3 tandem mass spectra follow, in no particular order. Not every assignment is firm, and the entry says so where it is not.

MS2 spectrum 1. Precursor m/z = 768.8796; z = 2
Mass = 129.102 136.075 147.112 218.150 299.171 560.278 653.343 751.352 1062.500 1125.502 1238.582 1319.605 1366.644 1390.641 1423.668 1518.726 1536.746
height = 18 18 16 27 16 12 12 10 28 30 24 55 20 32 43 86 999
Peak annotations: 147.11 (y1), 218.15 (y2), 1125.50 (y9), 1238.58 (y10), 1366.64 (y11), 1423.67 (y12), 299.17 (b3), 1062.50 (b9), 1319.61 (b11), 1390.64 (b12), 129.10 (y1-H2O), 1536.75 (precursor)
Peptide: IGQLEEQLEQEAK with a sodium ion in place of a proton (+21.982 Da); the site is not settled
Match confidence: 90%

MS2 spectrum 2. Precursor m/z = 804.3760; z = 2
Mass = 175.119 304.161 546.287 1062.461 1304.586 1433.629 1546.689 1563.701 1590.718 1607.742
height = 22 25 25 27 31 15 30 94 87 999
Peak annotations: 175.12 (y1), 304.16 (y2), 546.29 (y4), 1062.46 (b9), 1304.59 (b11), 1433.63 (b12), 1607.74 (precursor)
Peptide: NKHEAMITDLEER, carrying a sodium ion in place of a proton (+21.982 Da) at an undetermined site
Match confidence: 40%

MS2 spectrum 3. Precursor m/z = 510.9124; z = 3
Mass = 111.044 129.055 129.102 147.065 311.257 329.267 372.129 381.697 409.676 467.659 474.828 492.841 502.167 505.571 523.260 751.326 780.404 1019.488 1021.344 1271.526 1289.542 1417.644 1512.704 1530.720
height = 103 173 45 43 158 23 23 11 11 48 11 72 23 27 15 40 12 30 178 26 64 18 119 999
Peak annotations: 523.26 (y4), 780.40 (y6), 1289.54 (y10), 1417.64 (y11), 751.33 (b6), 381.70 (y6-H2O^2), 1271.53 (y10-H2O), 1530.72 (precursor)
Peptide: LKQVEDEKNSFR with a calcium ion in place of two protons (+37.947 Da); the site is not settled
Match confidence: 40%

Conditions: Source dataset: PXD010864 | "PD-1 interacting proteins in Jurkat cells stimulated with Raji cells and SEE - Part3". Origin (species): Homo sapiens. enzyme=trypsin. Measured on Orbitrap Fusion Lumos. Charge deconvolution was applied to those fragments whose charge was readable.